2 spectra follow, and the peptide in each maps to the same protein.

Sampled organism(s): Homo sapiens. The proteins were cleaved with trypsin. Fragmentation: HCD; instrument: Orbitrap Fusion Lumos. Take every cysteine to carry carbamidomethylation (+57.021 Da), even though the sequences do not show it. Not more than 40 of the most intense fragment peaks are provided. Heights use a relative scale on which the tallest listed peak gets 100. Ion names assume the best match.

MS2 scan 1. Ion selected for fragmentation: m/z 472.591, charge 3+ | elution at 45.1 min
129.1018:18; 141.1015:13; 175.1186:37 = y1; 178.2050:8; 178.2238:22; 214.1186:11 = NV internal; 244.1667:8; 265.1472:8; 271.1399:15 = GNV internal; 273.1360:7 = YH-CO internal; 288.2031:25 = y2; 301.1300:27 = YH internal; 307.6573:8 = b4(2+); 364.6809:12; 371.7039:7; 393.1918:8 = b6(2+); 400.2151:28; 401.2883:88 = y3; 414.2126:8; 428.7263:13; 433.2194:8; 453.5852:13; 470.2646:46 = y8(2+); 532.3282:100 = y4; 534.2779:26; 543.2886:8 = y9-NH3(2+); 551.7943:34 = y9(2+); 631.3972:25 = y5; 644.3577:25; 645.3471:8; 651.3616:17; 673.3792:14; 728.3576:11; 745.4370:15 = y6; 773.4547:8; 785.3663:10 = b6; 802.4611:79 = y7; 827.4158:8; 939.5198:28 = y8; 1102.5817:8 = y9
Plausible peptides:
* AK[GG]YHGNVMLLR	99%

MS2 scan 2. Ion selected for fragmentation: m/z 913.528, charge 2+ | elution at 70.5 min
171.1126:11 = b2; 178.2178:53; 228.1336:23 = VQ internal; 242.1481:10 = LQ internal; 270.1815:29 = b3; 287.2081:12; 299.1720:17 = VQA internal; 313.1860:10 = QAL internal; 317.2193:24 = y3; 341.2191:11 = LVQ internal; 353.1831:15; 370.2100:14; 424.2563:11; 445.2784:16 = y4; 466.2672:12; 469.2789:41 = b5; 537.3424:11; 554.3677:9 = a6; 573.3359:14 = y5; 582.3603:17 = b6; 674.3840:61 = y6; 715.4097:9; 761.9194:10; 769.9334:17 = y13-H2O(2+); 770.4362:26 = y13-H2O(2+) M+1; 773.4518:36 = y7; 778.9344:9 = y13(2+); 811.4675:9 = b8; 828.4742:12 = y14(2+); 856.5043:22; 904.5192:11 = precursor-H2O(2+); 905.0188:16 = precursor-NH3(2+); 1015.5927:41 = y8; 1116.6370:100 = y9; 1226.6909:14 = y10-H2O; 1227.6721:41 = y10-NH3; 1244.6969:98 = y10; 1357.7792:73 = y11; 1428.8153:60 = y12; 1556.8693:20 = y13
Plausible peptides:
* GLVQALQTK[GG]VTQQGLK	99%

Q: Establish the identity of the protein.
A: Fatty acid synthase (FASN, P49327).